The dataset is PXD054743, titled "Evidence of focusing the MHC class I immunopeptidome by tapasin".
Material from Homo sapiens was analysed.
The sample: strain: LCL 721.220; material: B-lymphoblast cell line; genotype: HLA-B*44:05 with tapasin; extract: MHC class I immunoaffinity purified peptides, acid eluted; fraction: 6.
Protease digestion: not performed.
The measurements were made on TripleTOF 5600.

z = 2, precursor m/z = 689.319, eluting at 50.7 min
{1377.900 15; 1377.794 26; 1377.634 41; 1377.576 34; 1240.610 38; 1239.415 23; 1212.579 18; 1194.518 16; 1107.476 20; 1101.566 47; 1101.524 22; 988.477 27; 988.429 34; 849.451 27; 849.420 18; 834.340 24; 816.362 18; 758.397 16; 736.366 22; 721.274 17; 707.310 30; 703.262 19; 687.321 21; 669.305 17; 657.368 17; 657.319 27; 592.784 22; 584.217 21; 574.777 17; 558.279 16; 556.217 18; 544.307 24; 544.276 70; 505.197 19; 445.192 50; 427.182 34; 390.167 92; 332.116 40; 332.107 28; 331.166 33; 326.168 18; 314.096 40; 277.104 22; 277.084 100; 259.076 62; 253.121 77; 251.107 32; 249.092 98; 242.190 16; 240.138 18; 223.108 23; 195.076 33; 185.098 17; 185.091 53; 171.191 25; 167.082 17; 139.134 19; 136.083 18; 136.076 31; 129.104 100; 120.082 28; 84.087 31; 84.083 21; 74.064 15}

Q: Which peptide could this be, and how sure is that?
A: M[+15.9949]ELDDTLKYSF [99%]

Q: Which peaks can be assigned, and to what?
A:
y2 +SF 253.12
y4 +KY 544.28
y5 +L 657.37
y6 +T 758.40
y8 +DD 988.48
y9 +L 1101.57
b2 +M[+15.9949]E 277.08
b3 +L 390.17
b4 +D 505.20
b6 +DT 721.27
b7 +L 834.34
y10-H2O 1212.58
b2-H2O 259.08
b6-H2O 703.26
b10-H2O 1194.52
a2 249.09
p-CH4SO²⁺ 657.32
p 1377.63
int(DDT-H2O) 314.10
int(DDT) 332.11
int(LDDT) 445.19
imm(F) 120.08
imm(Y) 136.08

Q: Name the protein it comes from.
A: Serine/threonine-protein phosphatase 2A catalytic subunit alpha isoform (PPP2CA, P67775), residues 276 to 286; number of other genes with the same peptide: 1.